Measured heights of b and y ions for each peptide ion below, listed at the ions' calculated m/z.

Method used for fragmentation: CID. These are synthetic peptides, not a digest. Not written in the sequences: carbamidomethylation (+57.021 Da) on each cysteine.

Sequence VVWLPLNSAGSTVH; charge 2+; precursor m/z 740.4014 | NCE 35
255.145|1% y2
356.193|1% y3
385.223|22% b3
443.225|2% y4
491.751|8% y10^2
498.307|23% b4
500.246|3% y5
548.293|3% y11^2
571.283|2% y6
595.360|1% b5
641.333|24% y12^2
658.315|3% y7
690.867|1% y13^2
708.444|2% b6
772.358|3% y8
822.487|2% b7
885.442|1% y9
909.519|1% b8
980.556|2% b9
982.495|100% y10
1037.578|2% b10
1095.579|10% y11
1124.610|1% b11
1225.658|1% b12
1281.659|4% y12
1324.726|1% b13

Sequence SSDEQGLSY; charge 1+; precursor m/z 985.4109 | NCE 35
290.098|1% b3
382.197|5% y3
419.141|5% b4
439.219|1% y4
547.199|17% b5
567.277|12% y5
604.221|9% b6
696.320|3% y6
717.305|100% b7
804.337|89% b8
811.347|3% y7
898.379|1% y8

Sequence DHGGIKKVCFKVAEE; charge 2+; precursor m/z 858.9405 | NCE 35
253.093|3% b2
277.103|1% y2
310.115|1% b3
348.140|1% y3
367.136|2% b4
418.243|1% b8^2
447.209|2% y4
480.220|7% b5
491.239|1% y8^2
498.258|1% b9^2
555.287|1% y9^2
571.792|1% b10^2
575.304|4% y5
608.315|3% b6
619.334|3% y10^2
635.840|10% b11^2
685.374|14% b12^2
704.387|2% y12^2
720.893|21% b13^2
722.372|4% y6
732.898|13% y13^2
736.410|10% b7
785.414|42% b14^2
801.427|100% y14^2
835.478|4% b8
882.403|6% y7
981.471|5% y8
995.509|2% b9
1109.566|7% y9
1142.578|4% b10
1237.661|6% y10
1270.672|4% b11
1350.745|1% y11
1369.741|1% b12
1407.766|2% y12
1440.778|1% b13
1464.788|4% y13
1569.821|1% b14

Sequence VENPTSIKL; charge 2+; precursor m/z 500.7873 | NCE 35
229.118|42% b2
260.197|20% y2
281.184|1% y5^2
329.710|3% y6^2
343.161|20% b3
373.281|3% y3
386.732|15% y7^2
435.240|6% b8^2
440.214|1% b4
451.253|3% y8^2
460.313|7% y4
541.262|3% b5
561.361|2% y5
628.294|2% b6
658.413|57% y6
741.378|20% b7
772.456|100% y7
869.473|4% b8
901.499|7% y8

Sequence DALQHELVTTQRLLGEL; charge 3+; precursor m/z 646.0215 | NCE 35
187.071|1% b2
261.145|1% y2
283.140|1% b5^2
300.155|2% b3
318.166|7% y3
404.203|1% b7^2
428.214|1% b4
431.250|4% y4
453.738|2% b8^2
465.274|1% y8^2
504.261|2% b9^2
544.334|4% y5
554.785|2% b10^2
565.273|3% b5
565.332|3% y10^2
618.815|19% b11^2
686.396|1% y12^2
694.315|1% b6
696.865|4% b12^2
700.435|2% y6
753.407|20% b13^2
807.400|2% b7
809.949|100% b14^2
828.494|2% y7
838.460|11% b15^2
875.497|1% y15^2
902.981|48% b16^2
906.468|2% b8
911.015|1% y16^2
929.541|1% y8
1007.516|1% b9
1030.589|2% y9
1108.563|1% b10
1129.658|1% y10
1236.622|1% b11

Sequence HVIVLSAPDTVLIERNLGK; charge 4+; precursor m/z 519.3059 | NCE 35
147.113|1% y1
159.113|1% y3^2
196.459|1% y5^3
204.134|1% y2
216.134|1% y4^2
225.147|1% b4^2
237.135|1% b2
239.473|1% y6^3
277.168|1% y7^3
281.689|4% b5^2
294.185|1% y5^2
314.863|1% y8^3
317.218|1% y3
325.205|4% b6^2
347.885|1% y9^3
350.219|1% b3
360.724|3% b7^2
409.250|1% b8^2
415.248|1% y7^2
419.910|1% y11^3
431.261|1% y4
449.287|12% b4
452.261|58% y12^3
471.790|1% y8^2
475.940|8% y13^3
504.951|10% y14^3
521.324|1% y9^2
542.646|4% y15^3
548.654|1% b15^3
562.371|6% b5
571.848|2% y10^2
575.668|1% y16^3
586.668|1% b16^3
587.362|1% y5
613.363|1% y17^3
624.363|1% b17^3
629.362|4% y11^2
643.370|2% b18^3
646.386|1% y18^3
649.403|6% b6
677.888|100% y12^2
713.407|6% y13^2
716.405|1% y6
720.440|7% b7
756.923|25% y14^2
817.493|1% b8
822.478|1% b15^2
829.489|1% y7
932.520|1% b9
942.573|1% y8

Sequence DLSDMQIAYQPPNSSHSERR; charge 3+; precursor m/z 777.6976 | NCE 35
229.118|2% b2
274.151|1% y4^2
316.150|3% b3
331.220|2% y2
342.680|1% y5^2
386.196|1% y6^2
429.712|1% y7^2
431.177|5% b4
460.263|1% y3
535.260|3% y9^2
547.295|1% y4
562.218|8% b5
583.787|73% y10^2
647.816|23% y11^2
690.276|13% b6
729.348|55% y12^2
764.866|100% y13^2
771.386|1% y6
803.360|17% b7
821.408|69% y14^2
858.418|1% y7
874.398|12% b8
885.438|48% y15^2
892.899|1% b16^2
950.958|27% y16^2
972.461|1% y8
1000.936|3% b18^2
1037.461|11% b9
1069.513|1% y9
1165.519|15% b10
1166.566|11% y10
1262.572|1% b11
1294.625|1% y11
1359.625|1% b12
1560.700|1% b14
1784.791|1% b16

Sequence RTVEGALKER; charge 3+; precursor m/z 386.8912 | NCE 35
175.119|36% y1
179.116|1% b3^2
216.632|5% y3^2
243.637|2% b4^2
258.156|3% b2
272.148|3% b5^2
273.174|91% y4^2
304.162|30% y2
307.666|13% b6^2
308.692|11% y5^2
337.203|100% y6^2
357.224|15% b3
364.208|2% b7^2
401.725|2% y7^2
428.256|3% b8^2
432.257|60% y3
451.259|3% y8^2
486.267|46% b4
492.777|19% b9^2
501.783|10% y9^2
543.289|26% b5
545.341|26% y4
614.326|41% b6
616.378|6% y5
673.399|6% y6
727.410|14% b7
802.442|1% y7
855.505|1% b8
901.510|1% y8
984.547|1% b9
1002.558|1% y9

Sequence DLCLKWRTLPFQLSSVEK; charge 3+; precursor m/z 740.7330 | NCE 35
229.118|6% b2
275.148|1% y5^2
276.155|12% y2
375.224|1% y3
389.149|34% b3
395.719|3% y7^2
462.256|5% y4
469.253|3% y8^2
486.758|18% b7^2
502.233|12% b4
517.779|31% y9^2
537.282|8% b8^2
549.288|10% y5
574.322|5% y10^2
593.824|30% b9^2
624.845|6% y11^2
630.328|5% b5
642.350|29% b10^2
662.372|31% y6
715.884|22% b11^2
779.914|16% b12^2
790.430|22% y7
795.936|95% y13^2
816.407|9% b6
836.456|19% b13^2
859.983|77% y14^2
916.525|72% y15^2
923.488|18% b15^2
937.499|15% y8
973.022|86% b16^2
996.540|58% y16^2
1034.552|100% y9
1037.543|35% b17^2
1073.556|1% b8
1147.636|3% y10
1186.640|17% b9
1248.683|4% y11
1283.693|1% b10
1430.761|2% b11
1590.864|1% y13
1671.904|1% b13

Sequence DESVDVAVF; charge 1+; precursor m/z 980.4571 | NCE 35
332.109|2% b3
336.192|1% y3
431.177|2% b4
435.260|1% y4
546.204|4% b5
550.287|3% y5
645.273|18% b6
649.356|1% y6
716.310|39% b7
736.388|1% y7
815.378|100% b8
865.430|2% y8

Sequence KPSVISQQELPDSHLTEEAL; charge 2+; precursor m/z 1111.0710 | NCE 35
332.182|1% y3
412.255|2% b4
461.224|1% y4
525.340|7% b5
556.267|1% y10^2
562.272|1% y5
604.338|1% b11^2
612.372|3% b6
675.356|2% y6
677.330|1% y12^2
705.367|1% b13^2
740.430|6% b7
741.360|2% y13^2
773.897|8% b14^2
805.389|1% y14^2
812.415|7% y7
830.439|17% b15^2
868.489|7% b8
880.963|23% b16^2
899.447|23% y8
905.447|1% y16^2
945.484|24% b17^2
997.531|22% b9
998.497|13% y18^2
1010.005|62% b18^2
1014.474|3% y9
1045.524|100% b19^2
1047.023|18% y19^2
1110.615|1% b10
1111.527|1% y10
1207.668|3% b11
1224.611|15% y11
1322.695|22% b12
1353.653|5% y12
1409.727|7% b13
1481.712|3% y13
1546.786|6% b14
1609.770|1% y14
1659.870|6% b15
1696.802|10% y15
1760.918|1% b16
1809.886|2% y16
1889.960|1% b17
1908.955|1% y17
1995.987|3% y18

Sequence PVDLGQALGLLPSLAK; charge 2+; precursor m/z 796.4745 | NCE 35
312.155|17% b3
331.234|3% y3
399.758|1% y8^2
418.266|2% y4
425.239|10% b4
456.300|1% y9^2
482.261|7% b5
491.818|1% y10^2
515.319|100% y5
555.848|1% y11^2
584.358|1% y12^2
610.320|20% b6
628.403|46% y6
640.900|1% y13^2
681.357|22% b7
698.414|1% y14^2
741.487|14% y7
798.508|1% y8
851.462|7% b9
911.592|51% y9
964.546|30% b10
982.630|40% y10
1077.630|52% b11
1110.688|14% y11
1167.710|37% y12
1174.683|1% b12
1261.715|2% b13
1280.794|12% y13
1374.799|4% b14
1395.821|14% y14
1445.836|5% b15
1494.889|1% y15